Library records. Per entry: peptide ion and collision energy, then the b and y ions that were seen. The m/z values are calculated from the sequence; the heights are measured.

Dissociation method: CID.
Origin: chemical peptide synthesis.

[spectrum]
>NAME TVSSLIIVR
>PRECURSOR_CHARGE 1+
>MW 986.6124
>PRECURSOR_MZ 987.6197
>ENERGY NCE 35
mz;Intensity %;Ion
274.187;5;y2
288.155;9;b3
375.187;1;b4
387.271;36;y3
488.271;68;b5
500.355;75;y4
601.356;85;b6
613.440;100;y5
700.472;95;y6
714.440;29;b7
787.504;49;y7
813.508;17;b8
886.572;43;y8

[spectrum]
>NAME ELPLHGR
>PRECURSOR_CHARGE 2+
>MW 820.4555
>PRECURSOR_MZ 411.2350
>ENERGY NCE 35
mz;Intensity %;Ion
175.119;1;y1
232.140;7;y2
241.645;1;y4²⁺
243.134;11;b2
290.172;100;y5²⁺
295.668;1;b5²⁺
324.179;1;b6²⁺
340.187;1;b3
346.714;10;y6²⁺
369.199;10;y3
453.271;1;b4
482.283;3;y4
579.336;47;y5
590.330;1;b5
647.351;1;b6
692.420;1;y6

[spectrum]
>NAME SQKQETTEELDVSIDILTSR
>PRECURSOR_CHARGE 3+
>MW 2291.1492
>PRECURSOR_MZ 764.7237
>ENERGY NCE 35
mz;Intensity %;Ion
216.098;1;b2
236.629;1;b4²⁺
262.151;14;y2
295.187;1;y5²⁺
301.151;9;b5²⁺
344.193;5;b3
351.674;3;b6²⁺
363.199;68;y3
402.198;4;b7²⁺
409.243;2;y7²⁺
466.720;2;b8²⁺
472.251;9;b4
476.283;41;y4
502.293;7;y9²⁺
531.241;11;b9²⁺
587.783;18;b10²⁺
589.367;29;y5
601.294;11;b5
616.348;9;y11²⁺
645.296;59;b11²⁺
694.831;76;b12²⁺
702.342;12;b6
704.394;81;y6
738.347;58;b13²⁺
745.391;14;y13²⁺
794.889;31;b14²⁺
795.915;12;y14²⁺
803.389;6;b7
817.478;49;y7
846.439;6;y15²⁺
852.402;44;b15²⁺
904.510;100;y8
908.944;54;b16²⁺
910.960;8;y16²⁺
932.432;20;b8
974.989;5;y17²⁺
1003.578;22;y9
1039.037;4;y18²⁺
1059.526;16;b19²⁺
1061.475;5;b9
1118.605;27;y10
1174.559;5;b10
1231.689;4;y11
1289.586;5;b11
1388.654;2;b12
1475.686;1;b13

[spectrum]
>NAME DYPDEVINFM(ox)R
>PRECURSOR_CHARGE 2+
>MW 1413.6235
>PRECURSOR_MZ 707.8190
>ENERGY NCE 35
mz;Intensity %;Ion
279.098;1;b2
322.154;2;y2
376.150;1;b3
398.213;1;y6²⁺
469.223;4;y3
491.177;1;b4
520.247;1;y8²⁺
568.774;100;y9²⁺
583.266;14;y4
620.220;3;b5
650.306;2;y10²⁺
696.350;12;y5
719.288;5;b6
795.418;5;y6
832.372;8;b7
924.461;2;y7
946.415;2;b8
1039.488;2;y8
1093.484;1;b9
1136.541;6;y9
1240.519;2;b10

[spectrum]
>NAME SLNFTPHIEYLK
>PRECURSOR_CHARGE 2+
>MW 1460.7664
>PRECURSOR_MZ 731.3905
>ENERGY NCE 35
mz;Intensity %;Ion
260.197;1;y2
315.166;7;b3
399.201;1;b7²⁺
401.727;1;y6²⁺
423.260;6;y3
450.253;2;y7²⁺
455.743;1;b8²⁺
462.235;7;b4
520.264;1;b9²⁺
552.303;9;y4
563.282;13;b5
574.311;2;y9²⁺
601.796;2;b10²⁺
631.332;45;y10²⁺
658.338;1;b11²⁺
660.335;1;b6
665.387;4;y5
687.874;4;y11²⁺
797.394;2;b7
802.446;5;y6
899.499;100;y7
910.478;6;b8
1000.546;36;y8
1039.521;6;b9
1147.615;15;y9
1202.584;4;b10
1261.658;8;y10
1315.668;7;b11
1374.742;1;y11

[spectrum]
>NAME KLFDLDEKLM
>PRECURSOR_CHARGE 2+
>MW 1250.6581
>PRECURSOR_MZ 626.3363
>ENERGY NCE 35
mz;Intensity %;Ion
242.186;9;b2
263.142;22;y2
309.186;1;b5²⁺
318.157;1;y5²⁺
366.700;1;b6²⁺
389.255;7;b3
391.237;10;y3
431.221;2;b7²⁺
432.213;1;y7²⁺
495.269;12;b8²⁺
504.282;27;b4
520.280;36;y4
551.811;100;b9²⁺
562.289;43;y9²⁺
617.366;74;b5
635.307;6;y5
732.393;46;b6
748.391;26;y6
861.435;37;b7
863.418;13;y7
989.530;50;b8
1010.486;32;y8
1102.614;4;b9
1123.570;18;y9

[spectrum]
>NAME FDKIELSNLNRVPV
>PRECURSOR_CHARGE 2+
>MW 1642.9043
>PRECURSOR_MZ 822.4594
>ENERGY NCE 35
mz;Intensity %;Ion
263.103;1;b2
314.207;1;y3
391.198;2;b3
417.224;1;b7²⁺
449.759;1;y8²⁺
470.309;3;y4
474.245;1;b8²⁺
504.282;6;b4
506.301;1;y9²⁺
530.787;1;b9²⁺
584.352;12;y5
627.364;1;y11²⁺
633.324;5;b5
665.859;23;b11²⁺
691.412;13;y12²⁺
697.436;5;y6
715.394;100;b12²⁺
746.408;9;b6
748.925;1;y13²⁺
763.920;14;b13²⁺
811.478;3;y7
833.440;2;b7
898.510;13;y8
947.483;2;b8
1011.595;8;y9
1060.567;3;b9
1140.637;13;y10
1174.610;2;b10
1253.721;5;y11
1330.711;6;b11
1381.816;1;y12
1429.780;46;b12

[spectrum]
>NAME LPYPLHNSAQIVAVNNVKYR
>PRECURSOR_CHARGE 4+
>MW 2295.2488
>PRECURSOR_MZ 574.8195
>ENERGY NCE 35
mz;Intensity %;Ion
156.097;1;y3³⁺
175.119;2;y1
189.120;1;y4³⁺
211.144;8;b2
227.134;2;y5³⁺
265.149;1;y6³⁺
283.176;2;y4²⁺
298.171;2;y7³⁺
338.182;6;y2
340.198;3;y5²⁺
354.873;5;y9³⁺
361.205;9;b6²⁺
374.207;9;b3
392.568;1;y10³⁺
397.219;6;y6²⁺
418.227;5;b7²⁺
435.254;9;y11³⁺
446.754;24;y7²⁺
461.743;15;b8²⁺
466.277;10;y3
471.260;6;b4
482.272;42;y8²⁺
497.261;17;b9²⁺
525.958;10;y14³⁺
531.806;84;y9²⁺
561.291;45;b10²⁺
565.346;68;y4
584.344;4;b5
588.348;16;y10²⁺
617.833;19;b11²⁺
652.378;28;y11²⁺
653.699;13;b18³⁺
679.389;7;y5
696.045;100;y18³⁺
702.885;11;b13²⁺
708.053;5;b19³⁺
721.403;11;b6
731.412;22;y13²⁺
752.420;3;b14²⁺
788.434;23;y14²⁺
793.432;9;y6
809.441;6;b15²⁺
835.446;3;b7
866.462;3;b16²⁺
892.500;2;y7
913.505;2;y16²⁺
915.997;2;b17²⁺
922.478;2;b8
962.032;3;y17²⁺
963.537;8;y8
993.515;4;b9
1043.563;1;y18²⁺
1062.605;2;y9
1121.574;2;b10
1175.690;1;y10

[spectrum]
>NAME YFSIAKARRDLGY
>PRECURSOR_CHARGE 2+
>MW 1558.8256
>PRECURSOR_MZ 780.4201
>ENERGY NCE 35
mz;Intensity %;Ion
239.103;1;y2
311.139;5;b2
352.187;1;y3
390.212;1;y6²⁺
391.216;1;b7²⁺
398.171;7;b3
425.730;1;y7²⁺
467.214;1;y4
469.266;1;b8²⁺
489.778;1;y8²⁺
511.255;1;b4
525.296;3;y9²⁺
547.317;6;b9²⁺
581.838;4;y10²⁺
582.292;3;b5
604.830;64;b10²⁺
623.315;7;y5
625.354;6;y11²⁺
661.372;4;b11²⁺
689.883;10;b12²⁺
698.888;100;y12²⁺
710.387;1;b6
779.416;1;y6
781.424;1;b7
850.453;2;y7
937.525;5;b8
978.548;2;y8
1049.585;2;y9
1093.626;1;b9
1162.669;1;y10
1208.653;1;b10
1249.701;1;y11
1378.759;1;b12
1396.770;1;y12